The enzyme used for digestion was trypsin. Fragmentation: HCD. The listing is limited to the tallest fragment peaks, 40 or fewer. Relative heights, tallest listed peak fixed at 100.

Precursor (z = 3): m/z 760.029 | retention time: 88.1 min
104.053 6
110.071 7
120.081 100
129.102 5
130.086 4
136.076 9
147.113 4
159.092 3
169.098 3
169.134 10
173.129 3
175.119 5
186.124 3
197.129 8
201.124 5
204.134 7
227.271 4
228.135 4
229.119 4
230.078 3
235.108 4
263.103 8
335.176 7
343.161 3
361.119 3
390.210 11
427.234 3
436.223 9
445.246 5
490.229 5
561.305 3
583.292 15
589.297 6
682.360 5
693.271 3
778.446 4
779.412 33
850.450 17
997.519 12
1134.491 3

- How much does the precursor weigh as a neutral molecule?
  M = (m/z − 1.00728) × 3 = 2277.065 Da.

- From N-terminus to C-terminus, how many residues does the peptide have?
  Number of residues: 20.

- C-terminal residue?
  Lysine, written K.

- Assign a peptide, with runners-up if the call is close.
    FDLNVANMDNFFAPVFTMGK (secure, 99%)

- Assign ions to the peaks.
  immonium F at 120.081, y7 at 779.412, y8 at 850.450, y5 at 583.292, y9 at 997.519, y7^2 at 390.210, int PV-CO at 169.134, y4 at 436.223, int PV at 197.129, b2 at 263.103, y2 at 204.134, y3 at 335.176, immonium M at 104.053, b5 at 589.297, int DL-CO at 201.124, y1-H2O at 129.102, y6 at 682.360, b4 at 490.229, int PVFT at 445.246, y1 at 147.113, int DL at 229.119, a2 at 235.108, int LN at 228.135, y1-NH3 at 130.086, int DLN at 343.161, b10 at 1134.491, y2-H2O at 186.124, int DN at 230.078, int AP at 169.098, a5 at 561.305, int NMD at 361.119

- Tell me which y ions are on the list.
  y1, y2, y3, y4, y5, y6, y7, y8 and y9.